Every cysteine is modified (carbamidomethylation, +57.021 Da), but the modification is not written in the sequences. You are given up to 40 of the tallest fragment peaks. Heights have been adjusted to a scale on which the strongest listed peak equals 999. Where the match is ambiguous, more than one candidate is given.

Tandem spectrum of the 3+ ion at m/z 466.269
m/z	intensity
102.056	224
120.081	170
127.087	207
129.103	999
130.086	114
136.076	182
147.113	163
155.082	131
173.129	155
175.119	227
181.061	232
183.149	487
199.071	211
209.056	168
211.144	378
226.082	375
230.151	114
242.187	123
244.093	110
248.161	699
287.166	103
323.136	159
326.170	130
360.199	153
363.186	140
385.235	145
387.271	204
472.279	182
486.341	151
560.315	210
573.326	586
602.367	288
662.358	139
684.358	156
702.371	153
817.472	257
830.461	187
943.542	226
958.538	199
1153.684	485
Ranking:
1. GPGVKPIDM(+15.99)VIVR 0.90
Chemical formula: C62H109N17O17S; Calculated mass: 1395.7908 Da; Intensity explained: 12%; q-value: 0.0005; Organism: Sordaria macrospora; Observed mass: 1395.785 Da; Residues whose order the peaks leave open: G1-P2, G3-K5, P6-M9, I11-V12
Annotation: 175.119 (y1); 387.271 (y3); 486.341 (y4); 958.538 (y8); 155.082 (b2); 127.087 (a2)

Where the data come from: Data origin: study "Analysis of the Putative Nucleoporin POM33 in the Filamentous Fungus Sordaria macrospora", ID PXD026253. The specimen is from Sordaria macrospora. The sample: material: mycelium; medium: biomalt maize medium (BMM), liquid; time: 3 days growth; extract: anti-TagRFP-T pulldown, in-gel tryptic digest. Digest: trypsin. The data come from Q Exactive HF. These are deconvoluted peaks, so an ion of higher charge, the precursor included, can appear at its 1+ m/z.